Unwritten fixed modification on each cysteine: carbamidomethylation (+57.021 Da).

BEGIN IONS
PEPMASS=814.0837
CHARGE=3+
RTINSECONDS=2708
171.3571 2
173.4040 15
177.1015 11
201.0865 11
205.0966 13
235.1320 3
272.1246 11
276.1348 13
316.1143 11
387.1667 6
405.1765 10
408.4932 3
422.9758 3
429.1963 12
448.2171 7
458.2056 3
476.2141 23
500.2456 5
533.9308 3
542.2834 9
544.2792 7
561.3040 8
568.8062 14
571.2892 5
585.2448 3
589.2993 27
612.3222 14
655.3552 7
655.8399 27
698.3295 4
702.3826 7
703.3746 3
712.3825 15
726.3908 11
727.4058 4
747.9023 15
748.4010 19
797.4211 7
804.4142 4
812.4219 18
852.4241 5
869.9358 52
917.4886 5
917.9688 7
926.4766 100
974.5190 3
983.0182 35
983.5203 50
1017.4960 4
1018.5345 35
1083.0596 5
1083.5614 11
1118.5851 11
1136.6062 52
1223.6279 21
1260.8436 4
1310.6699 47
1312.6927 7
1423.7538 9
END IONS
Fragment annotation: 655.3552 = y5+; 726.3908 = y6+; 797.4211 = y7+; 926.4766 = y8+; 1136.6062 = y10+; 568.8062 = y10++; 1223.6279 = y11+; 612.3222 = y11++; 1310.6699 = y12+; 655.8399 = y12++; 1423.7538 = y13+; 712.3825 = y13++; 747.9023 = y14++; 812.4219 = y15++; 869.9358 = y16++; 983.0182 = y18++; 1018.5345 = y19++; 1083.0596 = y20++; 1118.5851 = y21++; 205.0966 = b2+; 276.1348 = b3+; 405.1765 = b4+; 476.2141 = b5+; 589.2993 = b6+; 702.3826 = b7+; 1017.4960 = b10+; 703.3746 = y13-H2O++; 917.9688 = y17-NH3++; 387.1667 = b4-H2O+; 458.2056 = b5-H2O+; 571.2892 = b6-H2O+; 177.1015 = a2+; 448.2171 = a5+; 561.3040 = a6+; 201.0865 = internal AE; 272.1246 = internal AEA; 316.1143 = internal DEA; 429.1963 = internal IDEA; 748.4010 = y14++ 13C; 983.5203 = y18++ 13C; 1083.5614 = y20++ 13C
Top hit: GFAEAIIDEAISSPIEAAHTIER - 99%
Modifications: none
Chemical formula: C107H170N28O37
Monoisotopic mass: 2439.2282 Da
Precursor error: +0.5 ppm
Explained intensity: 90%
Backbone bonds with an ion: 16 of 22
Protein: histidine kinase (cssS, A0A0D8FSL2)
Position in protein: 262-284
Taxon: Ferrimicrobium acidiphilum
Order not shown by the fragments: G1-F2, P14-I15, H19-R23

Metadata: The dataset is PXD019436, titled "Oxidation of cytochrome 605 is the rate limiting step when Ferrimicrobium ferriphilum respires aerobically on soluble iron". Sample from Ferrimicrobium acidiphilum DSM 19497. Conditions of this sample: strain: DSM 19497; material: cells. The protease used was trypsin. Spectra from Orbitrap Fusion, fragmentation method HCD.